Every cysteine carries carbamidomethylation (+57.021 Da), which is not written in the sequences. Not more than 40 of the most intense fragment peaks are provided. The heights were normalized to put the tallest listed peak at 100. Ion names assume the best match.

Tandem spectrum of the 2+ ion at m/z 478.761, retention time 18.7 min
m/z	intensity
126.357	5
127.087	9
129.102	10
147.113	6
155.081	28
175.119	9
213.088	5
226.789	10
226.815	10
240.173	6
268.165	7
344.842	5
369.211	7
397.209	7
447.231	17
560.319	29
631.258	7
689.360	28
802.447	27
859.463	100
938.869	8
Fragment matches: 175.119 y1, 447.231 y4, 560.319 y5, 689.360 y6, 802.447 y7, 859.463 y8, 155.081 b2, 268.165 b3, 397.209 b4, 127.087 a2, 240.173 a3, 369.211 a4
Likeliest peptide: PGLELSGQR, probability 99%
PTMs: none
Monoisotopic mass: 955.5087 Da
Intensity explained: 81%
Measured neutral mass: 955.507 Da

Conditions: enzyme=trypsin. Recorded on Orbitrap Exploris 240.